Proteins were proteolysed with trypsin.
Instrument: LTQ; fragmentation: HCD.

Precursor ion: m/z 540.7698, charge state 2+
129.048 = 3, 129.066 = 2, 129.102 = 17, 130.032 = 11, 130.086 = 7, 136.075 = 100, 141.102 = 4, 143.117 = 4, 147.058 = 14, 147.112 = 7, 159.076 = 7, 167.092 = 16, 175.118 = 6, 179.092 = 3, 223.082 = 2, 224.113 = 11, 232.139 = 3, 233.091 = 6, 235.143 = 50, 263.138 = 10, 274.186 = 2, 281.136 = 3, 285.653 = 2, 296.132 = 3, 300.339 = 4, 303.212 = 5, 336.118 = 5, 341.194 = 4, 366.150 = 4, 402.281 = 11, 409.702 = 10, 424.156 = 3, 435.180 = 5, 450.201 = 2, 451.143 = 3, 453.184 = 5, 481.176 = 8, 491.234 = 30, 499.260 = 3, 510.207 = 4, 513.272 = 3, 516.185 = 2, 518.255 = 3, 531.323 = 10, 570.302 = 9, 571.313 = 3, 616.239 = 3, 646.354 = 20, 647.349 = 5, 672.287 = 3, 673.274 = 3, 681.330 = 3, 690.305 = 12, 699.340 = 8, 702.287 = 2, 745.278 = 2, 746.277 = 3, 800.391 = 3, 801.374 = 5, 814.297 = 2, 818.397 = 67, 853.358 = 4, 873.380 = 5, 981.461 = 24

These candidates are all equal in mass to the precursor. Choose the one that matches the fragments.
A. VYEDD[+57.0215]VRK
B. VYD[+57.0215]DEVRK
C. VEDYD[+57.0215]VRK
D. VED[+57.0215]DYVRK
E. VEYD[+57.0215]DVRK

B
Matched b and y fragment ions: 8 for A, 11 for B, 5 for C, 6 for D and 5 for E.

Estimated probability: 90%
Ions assigned: {"136.075": "Y immonium", "818.397": "y6", "235.143": "a2", "491.234": "y7++", "981.461": "y7", "646.354": "y5", "129.102": "y1-H2O", "402.281": "y3", "531.323": "y4", "263.138": "b2", "409.702": "y6++", "147.112": "y1", "130.086": "y1-NH3", "801.374": "y6-NH3", "336.118": "int. YD[+57.0215]", "303.212": "y2", "435.180": "b3", "800.391": "y6-H2O", "451.143": "int. YD[+57.0215]D"}